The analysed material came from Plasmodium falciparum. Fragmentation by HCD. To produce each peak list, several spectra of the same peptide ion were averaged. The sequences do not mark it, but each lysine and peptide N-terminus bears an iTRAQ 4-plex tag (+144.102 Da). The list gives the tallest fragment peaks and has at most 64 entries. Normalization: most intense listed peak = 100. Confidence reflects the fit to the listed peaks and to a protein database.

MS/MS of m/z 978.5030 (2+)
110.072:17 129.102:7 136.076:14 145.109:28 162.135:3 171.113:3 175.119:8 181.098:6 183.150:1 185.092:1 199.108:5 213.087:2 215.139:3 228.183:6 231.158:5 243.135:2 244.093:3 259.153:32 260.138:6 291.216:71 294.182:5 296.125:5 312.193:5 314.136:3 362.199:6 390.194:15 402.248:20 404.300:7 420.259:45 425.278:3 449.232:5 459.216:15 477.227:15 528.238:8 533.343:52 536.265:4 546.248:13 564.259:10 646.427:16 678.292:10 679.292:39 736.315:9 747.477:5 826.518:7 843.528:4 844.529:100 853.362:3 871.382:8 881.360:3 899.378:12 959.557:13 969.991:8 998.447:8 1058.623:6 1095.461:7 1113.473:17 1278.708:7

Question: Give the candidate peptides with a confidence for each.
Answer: {"NMSSNGYVDPTIIEK": 0.99}

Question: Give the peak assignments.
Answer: 136.076 immonium Y, 145.109 cleaved tag, 171.113 internal-PT-CO, 181.098 internal-PT-H2O, 185.092 internal-DP-CO, 199.108 internal-PT, 213.087 internal-DP, 215.139 internal-TI, 231.158 a1, 243.135 internal-IE, 259.153 b1, 291.216 y1, 294.182 internal-PTI-H2O, 296.125 internal-DPT-H2O, 312.193 internal-PTI, 314.136 internal-DPT, 362.199 a2, 390.194 b2, 402.248 y2-H2O, 420.259 y2, 425.278 internal-PTII, 449.232 a3, 459.216 b3-H2O, 477.227 b3, 533.343 y3, 536.265 a4, 546.248 b4-H2O, 564.259 b4, 646.427 y4, 747.477 y5, 826.518 y6-H2O, 844.529 y6, 881.360 b7-NH3, 959.557 y7, 969.991 p-NH3++, 1058.623 y8, 1095.461 b9-NH3, 1278.708 y10